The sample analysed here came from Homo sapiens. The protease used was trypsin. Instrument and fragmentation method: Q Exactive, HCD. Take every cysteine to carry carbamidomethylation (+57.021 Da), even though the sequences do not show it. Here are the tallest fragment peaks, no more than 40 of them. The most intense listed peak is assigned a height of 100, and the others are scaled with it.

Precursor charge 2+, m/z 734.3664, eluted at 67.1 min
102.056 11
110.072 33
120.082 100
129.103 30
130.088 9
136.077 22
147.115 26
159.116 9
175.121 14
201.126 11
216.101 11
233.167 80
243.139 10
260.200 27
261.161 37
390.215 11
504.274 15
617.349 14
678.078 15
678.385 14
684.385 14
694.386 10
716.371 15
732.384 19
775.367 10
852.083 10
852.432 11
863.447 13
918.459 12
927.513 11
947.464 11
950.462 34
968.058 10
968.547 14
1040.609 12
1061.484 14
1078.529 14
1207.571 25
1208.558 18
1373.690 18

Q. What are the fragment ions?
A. y1 +K 147.115 | y2 +L 260.200 | y4 +ED 504.274 | y5 +I 617.349 | y6 +D 732.384 | y8 +SM 950.462 | y9 +Q 1078.529 | y10 +E 1207.571 | b2 +FL 261.161 | y1-H2O 129.103 | y1-NH3 130.088 | y9-NH3 1061.484 | a2 233.167 | int. QS 216.101 | int. LE 243.139 | imm(E) 102.056 | imm(F) 120.082

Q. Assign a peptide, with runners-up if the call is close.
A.
  FLEQSMDIEDLK [99%]

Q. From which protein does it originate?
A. Chromosome-associated kinesin KIF4A (KIF4A, O95239), residues 1034 to 1045; it is shared, with other genes numbering 1.